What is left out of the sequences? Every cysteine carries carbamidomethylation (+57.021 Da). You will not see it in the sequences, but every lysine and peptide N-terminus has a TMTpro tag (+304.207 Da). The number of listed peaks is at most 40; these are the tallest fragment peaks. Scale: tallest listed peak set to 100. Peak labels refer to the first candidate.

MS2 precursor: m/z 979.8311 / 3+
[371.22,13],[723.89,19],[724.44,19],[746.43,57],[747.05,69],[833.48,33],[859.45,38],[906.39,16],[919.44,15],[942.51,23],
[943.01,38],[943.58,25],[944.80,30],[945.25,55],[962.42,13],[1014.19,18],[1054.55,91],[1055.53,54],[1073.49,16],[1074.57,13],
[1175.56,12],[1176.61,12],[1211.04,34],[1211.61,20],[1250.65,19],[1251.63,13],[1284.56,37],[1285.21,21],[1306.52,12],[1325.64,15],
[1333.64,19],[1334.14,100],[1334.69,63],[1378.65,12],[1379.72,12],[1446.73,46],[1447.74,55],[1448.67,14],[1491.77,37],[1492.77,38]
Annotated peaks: 371.22: y3 +VPR | 1073.49: y8 | 1446.73: y11 +PLY | 723.89: y11++ | 942.51: y15++ | 1054.55: b7 | 1250.65: b9 +PV | 1378.65: b10 +Q | 1491.77: b11 +L | 746.43: b11++ | 1211.04: b18++ | 1284.56: b19++ +F | 1334.14: b20++ +V | 1055.53: b7 iso1 | 1074.57: y8 iso1 | 1251.63: b9 iso1 | 1379.72: b10 iso1 | 1492.77: b11 iso1
Assignment: TYDANGQPVQLPLYYDNYFVPR
How sure: high
PTMs: only the fixed ones
Chemical formula: C131[13C]7H198N30[15N]2O39
Theoretical neutral mass: 2936.4669 Da
Error: +1.5 ppm
Bonds covered: 8 of 21
Order not shown by the fragments: T1-Q7, P8-V9, P12-Y14, Y15-Y18, P21-R22

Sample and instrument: Species of origin: Streptomyces formicae. Sample details: material: whole-cell biomass; medium: SFM agar; time: 5 days growth. Proteolytic enzyme: trypsin. Peptides were fragmented with CID and the spectra were recorded on Orbitrap Eclipse. Fragment masses are of low resolution, good to about 0.5 m/z.